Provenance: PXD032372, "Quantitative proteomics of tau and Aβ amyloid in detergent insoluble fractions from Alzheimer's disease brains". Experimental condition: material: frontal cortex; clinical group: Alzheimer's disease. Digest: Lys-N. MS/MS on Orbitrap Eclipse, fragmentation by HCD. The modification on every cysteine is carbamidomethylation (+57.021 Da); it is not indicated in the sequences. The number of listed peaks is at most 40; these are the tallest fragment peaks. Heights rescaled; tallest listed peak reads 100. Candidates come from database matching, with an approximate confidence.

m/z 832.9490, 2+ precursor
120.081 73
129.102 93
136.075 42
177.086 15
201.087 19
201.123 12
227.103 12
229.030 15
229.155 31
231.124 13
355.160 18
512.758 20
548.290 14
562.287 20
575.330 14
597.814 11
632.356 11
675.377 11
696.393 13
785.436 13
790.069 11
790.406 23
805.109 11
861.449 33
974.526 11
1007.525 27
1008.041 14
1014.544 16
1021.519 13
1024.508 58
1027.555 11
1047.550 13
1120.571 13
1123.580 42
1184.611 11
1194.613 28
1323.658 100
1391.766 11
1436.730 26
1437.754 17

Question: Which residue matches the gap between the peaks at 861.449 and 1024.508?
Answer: A gap of 163.059 fits tyrosine (Y), residue mass 163.063.

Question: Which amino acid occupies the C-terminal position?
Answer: Proline, P.

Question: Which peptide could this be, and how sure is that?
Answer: KQLSAFGEYVAEILP
Confidence: near certain
Competing matches: none

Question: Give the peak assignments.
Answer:
Imm-F	120.081
Imm-Y	136.075
int(AE)	201.087
int(LS)	201.123
y2	229.155
b9^2	512.758
b10^2	562.287
b11^2	597.814
b6	675.377
b8	861.449
b9	1024.508
b10	1123.580
b11	1194.613
b12	1323.658
b13	1436.730

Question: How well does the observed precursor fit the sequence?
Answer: Against the calculated m/z of 832.9483, the error is +0.8 ppm.

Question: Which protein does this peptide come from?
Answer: NADH dehydrogenase [ubiquinone] iron-sulfur protein 3, mitochondrial (NDUFS3, O75489), residues 56 to 70.

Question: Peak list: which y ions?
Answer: y2.

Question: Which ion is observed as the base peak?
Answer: At m/z 1323.658: b12, corresponding to the first 12 residues (KQLSAFGEYVAE), charge 1+.